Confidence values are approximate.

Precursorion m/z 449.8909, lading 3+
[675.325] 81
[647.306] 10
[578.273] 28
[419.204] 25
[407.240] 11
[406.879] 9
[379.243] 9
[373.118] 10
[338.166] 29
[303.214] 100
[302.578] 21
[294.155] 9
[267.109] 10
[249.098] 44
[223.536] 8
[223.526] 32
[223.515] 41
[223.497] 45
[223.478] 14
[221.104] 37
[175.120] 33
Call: EHLGVHPC(cam)DKR
Match confidence: 99%
Alternatives: nothing close
PTMs: carbamidomethylation on C8; Theoretical neutral mass: 1346.6514 Da; Intensity explained: 64%; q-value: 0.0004; Order taken from the database: L3-H6, C8-D9
Peak annotations:
175.120	y1
303.214	y2
578.273	y4
675.325	y5
338.166	y5++
406.879	y10+++
267.109	b2
249.098	b2-H2O
419.204	b4-H2O
294.155	int. GVH
373.118	int. PC(cam)D
407.240	int. HLGV

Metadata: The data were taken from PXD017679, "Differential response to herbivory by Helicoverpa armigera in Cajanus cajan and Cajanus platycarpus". Material from Cajanus cajan was analysed. The sample: material: leaf. Enzyme used for proteolysis: trypsin. Source instrument: Q Exactive HF.